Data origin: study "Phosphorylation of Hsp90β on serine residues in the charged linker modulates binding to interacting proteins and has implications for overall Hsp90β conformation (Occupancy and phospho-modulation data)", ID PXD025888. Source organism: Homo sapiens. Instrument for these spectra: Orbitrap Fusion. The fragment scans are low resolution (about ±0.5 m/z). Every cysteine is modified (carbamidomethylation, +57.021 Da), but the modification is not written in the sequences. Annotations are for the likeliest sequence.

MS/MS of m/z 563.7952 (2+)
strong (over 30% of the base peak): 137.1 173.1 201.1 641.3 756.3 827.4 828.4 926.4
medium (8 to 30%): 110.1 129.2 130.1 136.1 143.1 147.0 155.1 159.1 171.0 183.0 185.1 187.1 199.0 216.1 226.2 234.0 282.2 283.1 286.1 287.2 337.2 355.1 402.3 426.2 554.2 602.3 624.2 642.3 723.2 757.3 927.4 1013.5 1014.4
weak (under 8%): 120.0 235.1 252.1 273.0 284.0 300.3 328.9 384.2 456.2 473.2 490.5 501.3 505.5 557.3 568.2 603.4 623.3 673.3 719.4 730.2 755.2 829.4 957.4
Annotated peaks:
137.1  y1-H2O
155.1  y1
173.1  a2
183.0  b2-H2O
201.1  b2
226.2  y2
282.2  b3-H2O
300.3  b3
337.2  y3-H2O
355.1  y3
426.2  y4
554.2  y5
623.3  y6-H2O
641.3  y6
642.3  y6 isotope
673.3  a7
756.3  y7
757.3  y7 isotope
827.4  y8
828.4  y8 isotope
926.4  y9
927.4  y9 isotope
1013.5  y10
1014.4  y10 isotope
Putative peptide: LSVADSQAEAK(+8), very strong
Modified residues: a heavy SILAC label on K11
Molecular formula: C40[13C]6H79N11[15N]2O19
Theoretical neutral mass: 1125.5757 Da
Error: +0.1 ppm
Cleavages seen: 10 of 10
Protein match: Stalled ribosome sensor GCN1 (GCN1, Q92616)
Protein positions: 499-509